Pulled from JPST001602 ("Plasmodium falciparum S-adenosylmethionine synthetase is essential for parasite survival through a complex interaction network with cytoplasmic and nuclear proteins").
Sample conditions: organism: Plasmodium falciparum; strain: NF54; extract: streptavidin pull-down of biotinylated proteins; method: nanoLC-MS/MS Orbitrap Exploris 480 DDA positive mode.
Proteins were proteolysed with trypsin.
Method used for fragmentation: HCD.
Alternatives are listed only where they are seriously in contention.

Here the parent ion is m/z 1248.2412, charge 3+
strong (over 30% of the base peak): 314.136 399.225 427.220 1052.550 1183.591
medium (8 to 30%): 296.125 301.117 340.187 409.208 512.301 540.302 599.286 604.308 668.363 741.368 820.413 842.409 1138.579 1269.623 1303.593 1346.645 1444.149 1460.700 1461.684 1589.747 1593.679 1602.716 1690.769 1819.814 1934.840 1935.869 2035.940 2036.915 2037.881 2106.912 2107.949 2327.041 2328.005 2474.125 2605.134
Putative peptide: SPELIGAGDQGIMFGYATDETENYMPLTHHYATL - very strong
PTMs: none
Chemical formula: C166H244N40O55S2
Theoretical neutral mass: 3741.6967 Da
Error: +1.4 ppm
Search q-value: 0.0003
Neutral mass: 3741.702 Da
Specificity: one end was not made by the enzyme
Residues the ladder does not order: S1-E3, G6-A7, G8-I12, G15-Y16, P26-L27, H30-L34
Labelled peaks:
296.125: b3-H2O
301.117: internal GDQ
314.136: b3
340.187: internal PEL
399.225: a4
409.208: b4-H2O
427.220: b4
540.302: b5
604.308: y5
668.363: b7
741.368: y6
842.409: y7
1052.550: y9
1138.579: b12
1183.591: y10
1269.623: b13
1346.645: y11
1460.700: y12
1589.747: y13
1593.679: y29-NH3^2
1690.769: y14
1819.814: y15
1934.840: y16
2035.940: y17
2106.912: y18
2327.041: y20
2474.125: y21
2605.134: y22